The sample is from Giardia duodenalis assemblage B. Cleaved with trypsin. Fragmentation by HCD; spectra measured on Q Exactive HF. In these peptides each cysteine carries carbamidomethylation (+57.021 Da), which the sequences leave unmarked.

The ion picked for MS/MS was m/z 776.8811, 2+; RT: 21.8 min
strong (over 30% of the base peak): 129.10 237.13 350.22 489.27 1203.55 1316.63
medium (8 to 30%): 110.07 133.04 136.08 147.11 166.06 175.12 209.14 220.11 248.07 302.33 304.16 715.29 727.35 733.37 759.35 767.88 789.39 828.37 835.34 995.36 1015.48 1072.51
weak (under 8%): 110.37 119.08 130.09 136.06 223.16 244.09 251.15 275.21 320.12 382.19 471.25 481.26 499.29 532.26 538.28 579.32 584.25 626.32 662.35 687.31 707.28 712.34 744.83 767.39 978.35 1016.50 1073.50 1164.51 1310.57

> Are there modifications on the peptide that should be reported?
No, none to report.

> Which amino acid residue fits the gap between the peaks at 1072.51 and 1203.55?
Gap 131.04: methionine (M), residue mass 131.04.

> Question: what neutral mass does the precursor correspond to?
From (m/z − 1.00728) × 2 we get 1551.748 Da.

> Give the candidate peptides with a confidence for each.
VHIMGPEYHPGTSK - 99%

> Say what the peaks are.
237.13 (b2), 350.22 (b3), 1203.55 (y11), 129.10 (y1-H2O), 489.27 (y5), 1316.63 (y12), 1072.51 (y10), 110.07 (Imm-H), 136.08 (Imm-Y), 727.35 (y13++), 1015.48 (y9), 147.11 (y1), 209.14 (a2), 767.88 (prec-H2O++), 789.39 (y7), 251.15 (HI internal), 223.16 (HI-CO internal), 626.32 (y6), 130.09 (y1-NH3), 538.28 (b5), 481.26 (b4)

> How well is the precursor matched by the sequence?
Calculated m/z: 776.8825; error: -1.8 ppm.

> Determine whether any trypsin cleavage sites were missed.
No.

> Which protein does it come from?
Protein Translation Elongation factor 2 (EF-2) (QR46_1356, A0A132NX19), residues 459 to 472.

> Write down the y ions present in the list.
y1, y5, y6, y7, y9, y10, y11, y12 and y13.